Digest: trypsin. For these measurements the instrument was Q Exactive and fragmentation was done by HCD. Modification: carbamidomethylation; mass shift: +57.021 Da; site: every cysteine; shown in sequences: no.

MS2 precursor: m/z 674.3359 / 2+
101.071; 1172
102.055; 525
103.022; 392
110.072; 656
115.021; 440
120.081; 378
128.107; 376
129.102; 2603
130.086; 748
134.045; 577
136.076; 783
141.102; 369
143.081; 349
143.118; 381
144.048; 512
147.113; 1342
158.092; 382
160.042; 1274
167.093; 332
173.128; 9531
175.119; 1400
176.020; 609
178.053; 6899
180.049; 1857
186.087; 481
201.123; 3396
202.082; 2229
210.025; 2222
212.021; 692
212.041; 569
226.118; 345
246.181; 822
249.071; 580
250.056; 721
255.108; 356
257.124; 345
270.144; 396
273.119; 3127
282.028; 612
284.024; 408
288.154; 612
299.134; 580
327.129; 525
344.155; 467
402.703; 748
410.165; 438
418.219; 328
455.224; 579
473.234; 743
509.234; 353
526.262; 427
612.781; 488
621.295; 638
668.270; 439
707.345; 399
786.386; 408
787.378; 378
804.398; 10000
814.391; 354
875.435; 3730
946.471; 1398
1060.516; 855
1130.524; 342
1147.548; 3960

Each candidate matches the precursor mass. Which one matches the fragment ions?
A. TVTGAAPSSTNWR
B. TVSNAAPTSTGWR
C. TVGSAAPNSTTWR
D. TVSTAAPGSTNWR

B fits best.

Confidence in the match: 0.99
Explained peaks:
ion	m/z
int. AA	143.081
y1-NH3+	158.092
a2+	173.128
y1+	175.119
int. NA	186.087
b2+	201.123
int. SN	202.082
int. SNA-H2O	255.108
int. NAA	257.124
b3-H2O+	270.144
int. SNA	273.119
b3+	288.154
int. SNAA	344.155
y7++	402.703
y3+	418.219
b5-H2O+	455.224
b5+	473.234
b6-H2O+	526.262
y6+	707.345
y7-H2O+	786.386
y7-NH3+	787.378
y7+	804.398
y8+	875.435
y9+	946.471
y10+	1060.516
y11-NH3+	1130.524
y11+	1147.548